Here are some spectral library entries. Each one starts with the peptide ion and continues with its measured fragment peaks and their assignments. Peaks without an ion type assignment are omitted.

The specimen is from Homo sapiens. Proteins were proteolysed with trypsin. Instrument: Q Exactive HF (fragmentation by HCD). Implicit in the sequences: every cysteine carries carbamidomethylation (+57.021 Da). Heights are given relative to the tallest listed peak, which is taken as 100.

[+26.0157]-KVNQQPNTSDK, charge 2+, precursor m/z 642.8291
(127.123,55) "a1"
(129.102,94) "y1-H2O"
(130.086,38) "y1-NH3"
(147.112,44) "y1"
(155.118,100) "b1"
(212.103,22) "internal-PN"
(226.119,13) "internal-QP"
(226.190,11) "a2"
(229.129,14) "internal-QQ-CO"
(243.108,12) "internal-NQ"
(254.186,15) "b2"
(257.124,17) "internal-QQ"
(262.140,28) "y2"
(313.150,18) "internal-PNT"
(349.172,25) "y3"
(351.202,11) "b3-NH3"
(368.228,12) "b3"
(450.219,17) "y4"
(479.259,23) "b4-NH3"
(496.284,17) "b4"
(607.319,26) "b5-NH3"
(624.344,15) "b5"
(634.315,17) "precursor-NH3++"
(661.313,63) "y6"
(772.347,21) "y7-NH3"
(1014.437,12) "y9-NH3"
(1031.469,18) "y9"
Est. probability: 90%